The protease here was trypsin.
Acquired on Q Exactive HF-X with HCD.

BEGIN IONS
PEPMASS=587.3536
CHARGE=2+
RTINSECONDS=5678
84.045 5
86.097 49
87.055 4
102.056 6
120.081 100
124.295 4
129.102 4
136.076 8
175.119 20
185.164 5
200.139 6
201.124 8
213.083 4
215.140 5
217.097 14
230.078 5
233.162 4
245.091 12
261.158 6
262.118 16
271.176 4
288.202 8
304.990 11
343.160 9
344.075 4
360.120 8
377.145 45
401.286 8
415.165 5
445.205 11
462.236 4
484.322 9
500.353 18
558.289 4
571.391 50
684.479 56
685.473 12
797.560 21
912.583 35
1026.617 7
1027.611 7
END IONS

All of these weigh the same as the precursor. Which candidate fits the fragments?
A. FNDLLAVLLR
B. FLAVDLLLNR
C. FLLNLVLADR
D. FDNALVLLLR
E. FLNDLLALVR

Chosen: A (FNDLLAVLLR). Per candidate, the matched b and y ions number 11 for A, 3 for B, 3 for C, 6 for D and 5 for E.

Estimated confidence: 0.99
Fragment ions: immonium L/I (86.097), immonium N (87.055), immonium F (120.081), y1 (175.119), int ND (230.078), b2-NH3 (245.091), b2 (262.118), y2-NH3 (271.176), y2 (288.202), int NDL (343.160), b3-NH3 (360.120), b3 (377.145), y3 (401.286), y4 (500.353), y5 (571.391), y6 (684.479), y7 (797.560), y8 (912.583), y9 (1026.617)